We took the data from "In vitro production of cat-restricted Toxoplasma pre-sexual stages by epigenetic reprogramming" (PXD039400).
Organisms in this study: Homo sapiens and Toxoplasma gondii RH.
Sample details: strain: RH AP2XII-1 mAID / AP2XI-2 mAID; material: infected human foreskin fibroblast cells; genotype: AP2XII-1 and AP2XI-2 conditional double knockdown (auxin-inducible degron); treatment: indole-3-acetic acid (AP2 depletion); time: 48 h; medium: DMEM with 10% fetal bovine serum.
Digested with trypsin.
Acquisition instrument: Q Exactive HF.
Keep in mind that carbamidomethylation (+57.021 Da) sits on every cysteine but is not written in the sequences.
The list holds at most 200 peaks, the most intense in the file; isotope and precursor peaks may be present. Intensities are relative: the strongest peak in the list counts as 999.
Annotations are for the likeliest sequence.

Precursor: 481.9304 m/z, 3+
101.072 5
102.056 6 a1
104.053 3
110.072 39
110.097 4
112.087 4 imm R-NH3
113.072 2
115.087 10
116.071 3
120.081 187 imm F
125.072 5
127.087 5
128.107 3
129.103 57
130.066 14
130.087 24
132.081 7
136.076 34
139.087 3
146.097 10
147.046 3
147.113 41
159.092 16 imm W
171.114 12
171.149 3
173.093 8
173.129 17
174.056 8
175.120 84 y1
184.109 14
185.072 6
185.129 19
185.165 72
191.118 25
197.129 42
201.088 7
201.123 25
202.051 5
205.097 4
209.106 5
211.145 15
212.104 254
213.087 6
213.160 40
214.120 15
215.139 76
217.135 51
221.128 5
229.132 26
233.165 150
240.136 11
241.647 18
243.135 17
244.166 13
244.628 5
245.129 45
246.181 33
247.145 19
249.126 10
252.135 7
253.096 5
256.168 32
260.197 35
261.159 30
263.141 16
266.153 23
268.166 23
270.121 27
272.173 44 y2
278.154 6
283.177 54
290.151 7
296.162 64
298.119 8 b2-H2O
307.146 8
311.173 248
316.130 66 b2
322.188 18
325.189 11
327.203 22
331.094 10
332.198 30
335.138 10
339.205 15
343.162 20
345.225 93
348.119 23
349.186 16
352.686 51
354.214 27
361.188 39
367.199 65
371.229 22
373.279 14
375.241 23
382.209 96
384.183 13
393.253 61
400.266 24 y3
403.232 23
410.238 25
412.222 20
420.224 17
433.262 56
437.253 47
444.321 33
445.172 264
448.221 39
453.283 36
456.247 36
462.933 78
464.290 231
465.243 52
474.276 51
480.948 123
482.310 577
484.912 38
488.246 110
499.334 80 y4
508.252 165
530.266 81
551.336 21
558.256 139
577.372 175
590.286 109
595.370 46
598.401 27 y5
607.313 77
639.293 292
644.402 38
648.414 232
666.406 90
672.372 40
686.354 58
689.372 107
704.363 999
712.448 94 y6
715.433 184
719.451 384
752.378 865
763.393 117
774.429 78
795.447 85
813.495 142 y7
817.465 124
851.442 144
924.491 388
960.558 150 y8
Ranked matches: {"EWPAFTNVVKPR": "high, 90%"}
Modified residues: none | Formula: C68H102N18O17 | Mass error: +1.6 ppm | Explained intensity: 9% | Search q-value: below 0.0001 | Precursor neutral mass: 1442.769 Da | Order not shown by the fragments: E1-W2, P3-A4